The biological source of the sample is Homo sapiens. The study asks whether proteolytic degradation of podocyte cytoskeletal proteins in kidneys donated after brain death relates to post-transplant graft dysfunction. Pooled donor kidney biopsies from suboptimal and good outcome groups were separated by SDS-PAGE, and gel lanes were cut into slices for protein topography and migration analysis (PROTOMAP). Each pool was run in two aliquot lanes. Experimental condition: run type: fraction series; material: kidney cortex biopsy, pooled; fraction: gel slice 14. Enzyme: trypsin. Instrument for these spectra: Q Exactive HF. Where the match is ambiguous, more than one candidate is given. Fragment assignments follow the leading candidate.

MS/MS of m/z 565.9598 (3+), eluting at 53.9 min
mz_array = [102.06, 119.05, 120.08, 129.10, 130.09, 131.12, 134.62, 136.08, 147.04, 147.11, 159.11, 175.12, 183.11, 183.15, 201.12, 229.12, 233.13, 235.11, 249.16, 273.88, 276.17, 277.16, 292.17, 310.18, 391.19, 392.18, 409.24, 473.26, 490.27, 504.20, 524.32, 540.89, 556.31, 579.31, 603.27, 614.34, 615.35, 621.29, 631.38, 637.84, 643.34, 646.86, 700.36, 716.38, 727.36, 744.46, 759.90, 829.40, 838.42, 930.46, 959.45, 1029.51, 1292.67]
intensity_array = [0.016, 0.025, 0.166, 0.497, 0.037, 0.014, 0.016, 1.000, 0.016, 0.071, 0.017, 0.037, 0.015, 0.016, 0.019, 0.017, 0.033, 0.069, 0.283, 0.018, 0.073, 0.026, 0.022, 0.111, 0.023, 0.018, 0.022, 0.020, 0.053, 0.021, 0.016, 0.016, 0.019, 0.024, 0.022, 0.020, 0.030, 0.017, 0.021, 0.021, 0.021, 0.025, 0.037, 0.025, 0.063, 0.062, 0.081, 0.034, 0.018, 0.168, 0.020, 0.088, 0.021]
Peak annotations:
147.11 → y1 +K
310.18 → y2 +Y
409.24 → y3 +V
556.31 → y4 +F
643.34 → y5 +S
700.36 → y6 +G
829.40 → y7 +E
930.46 → y8 +T
1029.51 → y9 +V
579.31 → y10 2+ +K
277.16 → b2 +YL
392.18 → b3 +D
129.10 → y1-H2O
130.09 → y1-NH3
292.17 → y2-H2O
249.16 → a2
183.11 → internal VT-H2O
201.12 → internal VT
229.12 → internal LD
235.11 → internal SF
276.17 → internal FK
391.19 → internal DFK
102.06 → immonium E
120.08 → immonium F
136.08 → immonium Y
Interpretation: YLDFKVTEGSFVYK
Est. probability: 99%
Elemental formula: C82H118N16O23
Monoisotopic mass: 1694.8556 Da
Error: +1.2 ppm
Matched intensity: 79%
Bonds covered: 12 of 13
From protein: Rab GDP dissociation inhibitor beta (GDI2, P50395)
Stretches of unproven order: Y1-L2